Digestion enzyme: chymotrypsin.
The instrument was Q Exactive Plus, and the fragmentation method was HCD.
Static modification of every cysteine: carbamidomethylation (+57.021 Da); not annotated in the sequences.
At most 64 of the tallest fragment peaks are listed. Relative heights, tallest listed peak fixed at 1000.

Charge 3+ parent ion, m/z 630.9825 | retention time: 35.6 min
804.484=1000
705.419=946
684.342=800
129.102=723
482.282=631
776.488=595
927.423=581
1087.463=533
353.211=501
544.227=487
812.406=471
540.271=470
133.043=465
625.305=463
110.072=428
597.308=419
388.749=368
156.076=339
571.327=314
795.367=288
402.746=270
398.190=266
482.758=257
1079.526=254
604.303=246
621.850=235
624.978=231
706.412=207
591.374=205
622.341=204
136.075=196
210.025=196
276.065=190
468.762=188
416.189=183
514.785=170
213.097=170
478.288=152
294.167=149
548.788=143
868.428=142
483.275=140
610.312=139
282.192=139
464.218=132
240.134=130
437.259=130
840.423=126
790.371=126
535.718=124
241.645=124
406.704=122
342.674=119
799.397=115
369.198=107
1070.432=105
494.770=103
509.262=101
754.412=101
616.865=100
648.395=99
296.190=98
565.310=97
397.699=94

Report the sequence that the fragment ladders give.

The precursor appears at m/z 630.9825 with charge 3+; its neutral mass is 1889.926 Da.

y ladder, starting at 19.018 for water plus a proton, read from the C-terminus:
y1 156.076: +137.058 = H
y2 213.097: +57.021 = G
y3 369.198: +156.101 = R
y4 482.282: +113.084 = L/I
y5 597.308: +115.026 = D
y6 684.342: +87.034 = S
y7 812.406: +128.064 = Q
y8 927.423: +115.017 = D
y9 1087.463: +160.040 = C(+57.02)
End of the y ladder to MH+: 803.47 = a stretch that the mass alone does not identify

b series | from N-terminus | start H+ (1.007):
b2 294.167: +293.160 = tentatively H + R, order unknown
b4 478.288: +184.121 = tentatively A + L/I, order unknown
b5 591.374: +113.086 = L/I
b6 648.395: +57.021 = G
b7 705.419: +57.024 = G
b8 804.484: +99.065 = V

Sequence with mass gaps: <293.160><184.121>LGGVCDQSDLRGH. L stands for leucine or isoleucine, which have the same mass.

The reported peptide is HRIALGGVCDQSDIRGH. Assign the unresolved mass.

HR weighs 293.160, for the gap of 293.160.
IA weighs 184.121, for the gap of 184.121.
Calculated mass 1889.928 Da; observed 1889.926 Da.

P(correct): 0.99
Marked peaks:
b8: 804.484
b7: 705.419
y6: 684.342
y4: 482.282
a8: 776.488
y8: 927.423
y9: 1087.463
b7++: 353.211
y9++: 544.227
y7: 812.406
b10++: 540.271
imm. C(cam): 133.043
precursor-NH3+++: 625.305
imm. H: 110.072
y5: 597.308
y1: 156.076
y7-NH3: 795.367
b8++: 402.746
y7-NH3++: 398.190
b9++: 482.758
b11++: 604.303
precursor-H2O+++: 624.978
b5: 591.374
internal CD: 276.065
y2: 213.097
b4: 478.288
b2: 294.167
b16++: 868.428
y8++: 464.218
y9-NH3++: 535.718
y4++: 241.645
y7++: 406.704
y6++: 342.674
y15++: 799.397
y3: 369.198
y9-NH3: 1070.432
b6: 648.395
b5++: 296.190
y7-H2O++: 397.699